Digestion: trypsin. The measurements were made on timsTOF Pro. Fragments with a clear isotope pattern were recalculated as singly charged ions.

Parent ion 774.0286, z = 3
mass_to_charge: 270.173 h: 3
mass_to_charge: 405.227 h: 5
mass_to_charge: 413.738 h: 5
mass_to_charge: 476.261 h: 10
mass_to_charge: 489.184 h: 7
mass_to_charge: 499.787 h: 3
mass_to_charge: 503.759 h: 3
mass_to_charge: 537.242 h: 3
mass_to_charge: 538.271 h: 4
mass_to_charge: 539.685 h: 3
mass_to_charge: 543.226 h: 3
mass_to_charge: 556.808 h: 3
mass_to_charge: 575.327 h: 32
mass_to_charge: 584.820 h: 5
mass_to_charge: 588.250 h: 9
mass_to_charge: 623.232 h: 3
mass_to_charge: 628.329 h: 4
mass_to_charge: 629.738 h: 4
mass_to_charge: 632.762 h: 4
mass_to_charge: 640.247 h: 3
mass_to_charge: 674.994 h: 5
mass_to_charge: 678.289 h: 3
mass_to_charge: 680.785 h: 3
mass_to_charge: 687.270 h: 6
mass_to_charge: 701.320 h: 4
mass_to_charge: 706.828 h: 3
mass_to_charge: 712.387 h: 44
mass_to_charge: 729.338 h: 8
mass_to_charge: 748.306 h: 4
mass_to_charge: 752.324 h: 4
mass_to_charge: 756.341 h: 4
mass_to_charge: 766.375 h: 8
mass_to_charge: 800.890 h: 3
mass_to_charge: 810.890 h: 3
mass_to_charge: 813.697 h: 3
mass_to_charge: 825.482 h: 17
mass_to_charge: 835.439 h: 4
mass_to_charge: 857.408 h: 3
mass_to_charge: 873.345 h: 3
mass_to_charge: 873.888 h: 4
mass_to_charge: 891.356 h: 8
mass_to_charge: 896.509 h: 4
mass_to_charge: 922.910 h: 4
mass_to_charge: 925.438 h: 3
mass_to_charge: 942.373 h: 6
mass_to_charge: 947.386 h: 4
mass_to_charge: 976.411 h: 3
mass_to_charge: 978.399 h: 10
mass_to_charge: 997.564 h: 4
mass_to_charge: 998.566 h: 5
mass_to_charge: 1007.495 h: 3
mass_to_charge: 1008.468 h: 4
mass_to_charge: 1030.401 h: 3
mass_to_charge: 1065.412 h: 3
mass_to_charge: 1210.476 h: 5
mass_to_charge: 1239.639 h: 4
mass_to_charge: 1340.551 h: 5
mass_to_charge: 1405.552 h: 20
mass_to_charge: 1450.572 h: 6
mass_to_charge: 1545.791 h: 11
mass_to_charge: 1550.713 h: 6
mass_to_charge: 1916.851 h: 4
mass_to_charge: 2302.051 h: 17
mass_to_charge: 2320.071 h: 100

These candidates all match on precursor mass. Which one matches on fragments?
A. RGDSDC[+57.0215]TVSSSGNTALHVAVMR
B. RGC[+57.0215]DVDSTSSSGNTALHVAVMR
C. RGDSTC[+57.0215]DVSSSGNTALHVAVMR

B = RGC[+57.0215]DVDSTSSSGNTALHVAVMR. Ion types: b and y; matched: 14 for A, 16 for B and 14 for C.

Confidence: very strong
Interpreted peaks: {"405.227": "y3", "476.261": "y4", "489.184": "b4", "575.327": "y5", "584.820": "y11 2+", "588.250": "b5", "628.329": "y12 2+", "712.387": "y6", "748.306": "b15 2+", "800.890": "y16-NH3 2+", "825.482": "y7", "873.345": "b8-H2O", "891.356": "b8", "896.509": "y8", "922.910": "b18 2+", "978.399": "b9", "997.564": "y9", "1065.412": "b10", "2320.071": "prec"}